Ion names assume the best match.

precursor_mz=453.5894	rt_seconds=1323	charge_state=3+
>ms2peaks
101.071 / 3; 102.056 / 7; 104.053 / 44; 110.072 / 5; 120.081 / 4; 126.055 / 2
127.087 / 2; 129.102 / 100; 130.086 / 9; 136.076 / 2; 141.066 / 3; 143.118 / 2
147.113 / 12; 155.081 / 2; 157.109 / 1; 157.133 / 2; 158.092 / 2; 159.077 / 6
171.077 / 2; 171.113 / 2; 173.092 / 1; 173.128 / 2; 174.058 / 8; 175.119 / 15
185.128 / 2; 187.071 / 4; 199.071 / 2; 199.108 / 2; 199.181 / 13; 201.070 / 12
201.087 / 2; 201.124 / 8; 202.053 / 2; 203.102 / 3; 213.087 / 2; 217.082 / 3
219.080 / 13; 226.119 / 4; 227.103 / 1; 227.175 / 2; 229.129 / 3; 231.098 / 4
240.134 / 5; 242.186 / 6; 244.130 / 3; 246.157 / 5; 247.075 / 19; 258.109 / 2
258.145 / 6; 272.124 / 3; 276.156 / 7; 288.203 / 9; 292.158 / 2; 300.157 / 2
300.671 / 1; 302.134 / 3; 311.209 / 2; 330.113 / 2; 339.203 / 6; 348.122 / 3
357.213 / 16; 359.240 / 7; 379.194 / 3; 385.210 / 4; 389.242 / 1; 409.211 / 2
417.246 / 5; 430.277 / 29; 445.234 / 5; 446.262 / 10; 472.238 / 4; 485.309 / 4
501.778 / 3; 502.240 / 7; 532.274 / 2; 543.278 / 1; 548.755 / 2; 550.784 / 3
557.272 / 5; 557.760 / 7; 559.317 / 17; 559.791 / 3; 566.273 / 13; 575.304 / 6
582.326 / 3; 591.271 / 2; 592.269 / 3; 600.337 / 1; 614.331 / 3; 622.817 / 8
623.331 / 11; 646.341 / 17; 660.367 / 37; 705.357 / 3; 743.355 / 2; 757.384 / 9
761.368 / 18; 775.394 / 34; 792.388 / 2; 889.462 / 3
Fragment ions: 147.11 -> y1 +K, 276.16 -> y2 +E, 389.24 -> y3 +L, 446.26 -> y4 +G, 575.30 -> y5 +E, 646.34 -> y6 +A, 761.37 -> y7 +N(deam), 889.46 -> y8 +K, 445.23 -> y8^2, 501.78 -> y9^2 +L, 242.19 -> b2 +LK, 357.21 -> b3 +D, 129.10 -> y1-H2O, 130.09 -> y1-NH3, 258.15 -> y2-H2O, 743.36 -> y7-H2O, 614.33 -> y11-H2O^2, 339.20 -> b3-H2O, 102.06 -> imm(E)
Peptide call: LKDLKN(deam)AEGLEK [secure]
Formula: C59H103N15O21
Theoretical neutral mass: 1357.7453 Da
Precursor mass error: +0.8 ppm
Intensity explained: 33%
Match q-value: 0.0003
Protein's organism: Myxococcus xanthus
Measured neutral mass: 1357.746 Da
Residues the ladder does not order: L1-K2

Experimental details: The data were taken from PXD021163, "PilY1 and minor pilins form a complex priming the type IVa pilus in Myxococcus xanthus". The specimen is from Myxococcus xanthus DK 1622. Sample conditions: strain: DK1622 derivative. Protease: trypsin. Data acquired on Q Exactive.